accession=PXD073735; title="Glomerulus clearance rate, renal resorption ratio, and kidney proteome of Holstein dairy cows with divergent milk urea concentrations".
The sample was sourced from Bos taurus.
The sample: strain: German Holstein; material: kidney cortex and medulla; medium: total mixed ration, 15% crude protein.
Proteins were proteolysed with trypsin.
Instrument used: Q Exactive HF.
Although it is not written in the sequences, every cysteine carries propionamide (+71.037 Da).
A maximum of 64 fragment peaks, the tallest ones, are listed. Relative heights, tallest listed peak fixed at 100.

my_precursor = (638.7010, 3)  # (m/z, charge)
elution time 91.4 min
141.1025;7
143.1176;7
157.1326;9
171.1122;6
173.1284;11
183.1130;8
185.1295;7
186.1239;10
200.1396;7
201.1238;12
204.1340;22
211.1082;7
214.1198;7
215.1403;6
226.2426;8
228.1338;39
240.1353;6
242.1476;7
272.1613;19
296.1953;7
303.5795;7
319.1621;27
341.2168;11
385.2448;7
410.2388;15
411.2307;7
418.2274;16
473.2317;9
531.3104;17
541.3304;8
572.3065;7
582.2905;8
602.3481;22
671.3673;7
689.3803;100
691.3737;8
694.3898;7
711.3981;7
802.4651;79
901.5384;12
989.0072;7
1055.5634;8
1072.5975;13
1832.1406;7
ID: INLSLSTLGNVISALVDGK
ID confidence: 0.99
Modifications: none | Precursor mass error: -1.1 ppm | Matched intensity: 84% | Bonds covered: 12 of 18 | Species: Bos taurus
Peak annotations:
internal-LG-CO 143.12
internal-AL-CO 157.13
internal-LG 171.11
internal-LS-CO 173.13
internal-LS-H2O 183.11
internal-AL 185.13
y2-H2O 186.12
a2 200.14
internal-LS 201.12
y2 204.13
b2-NH3 211.11
internal-NV 214.12
internal-TL 215.14
b2 228.13
internal-TLG 272.16
y3 319.16
b3 341.22
internal-ISAL 385.24
b4-H2O 410.24
y4 418.23
y5 531.31
b5 541.33
y6 602.35
y7-H2O 671.37
y7 689.38
b7-H2O 711.40
y8 802.47
y9 901.54
y11-NH3 1055.56
y11 1072.60